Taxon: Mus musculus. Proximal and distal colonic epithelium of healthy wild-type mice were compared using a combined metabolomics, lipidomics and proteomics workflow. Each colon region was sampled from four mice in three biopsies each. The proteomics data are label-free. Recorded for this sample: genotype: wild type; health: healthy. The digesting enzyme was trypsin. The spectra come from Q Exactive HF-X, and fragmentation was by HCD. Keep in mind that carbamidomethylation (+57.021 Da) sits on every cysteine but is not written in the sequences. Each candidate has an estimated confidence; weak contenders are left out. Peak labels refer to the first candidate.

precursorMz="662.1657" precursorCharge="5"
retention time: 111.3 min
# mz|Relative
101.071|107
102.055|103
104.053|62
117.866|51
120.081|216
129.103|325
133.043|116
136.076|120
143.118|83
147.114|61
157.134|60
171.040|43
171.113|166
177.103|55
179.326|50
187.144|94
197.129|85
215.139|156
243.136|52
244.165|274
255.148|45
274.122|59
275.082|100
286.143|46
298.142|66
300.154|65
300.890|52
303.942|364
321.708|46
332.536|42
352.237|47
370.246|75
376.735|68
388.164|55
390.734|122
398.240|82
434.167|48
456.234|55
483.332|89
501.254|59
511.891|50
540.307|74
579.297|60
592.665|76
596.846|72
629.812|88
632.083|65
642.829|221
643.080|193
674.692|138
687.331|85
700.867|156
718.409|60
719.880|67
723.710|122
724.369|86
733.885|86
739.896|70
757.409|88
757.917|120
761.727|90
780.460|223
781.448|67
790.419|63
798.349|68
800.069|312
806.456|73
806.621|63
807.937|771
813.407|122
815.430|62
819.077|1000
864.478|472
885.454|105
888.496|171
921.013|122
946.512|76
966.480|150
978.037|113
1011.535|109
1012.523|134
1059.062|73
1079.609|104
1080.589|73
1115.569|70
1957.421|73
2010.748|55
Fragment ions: 147.114 -> y1 +K, 244.165 -> y2 +P, 700.867 -> y12 2+, 757.409 -> y13 2+ +L, 807.937 -> y14 2+ +T, 921.013 -> y16 2+ +LI, 978.037 -> y17 2+ +N, 370.246 -> b3 +IKQ, 483.332 -> b4 +L, 780.460 -> b7 +PAE, 390.734 -> b7 2+, 1079.609 -> b10 +IGE, 540.307 -> b10 2+, 596.846 -> b11 2+ +L, 733.885 -> b13 2+ +CN, 790.419 -> b14 2+ +L, 1011.535 -> b18 2+, 129.103 -> y1-H2O, 352.237 -> b3-H2O, 888.496 -> b16-H2O 2+, 298.142 -> PAE internal, 300.154 -> EIG internal, 388.164 -> LCN internal, 101.071 -> imm(Q), 102.055 -> imm(E), 133.043 -> imm(C(cam)), 757.917 -> y13 2+ 13C
Peptide: IKQLPAEIGELCNLITLDVAHNQLEHLPK [0.99]
Modified residues: only the fixed ones
Backbone bonds with an ion: 14 of 28
Organism: Mus musculus
Precursor neutral mass: 3305.792 Da
Residues the ladder does not order: I1-Q3, P5-E7, I8-E10, V19-L27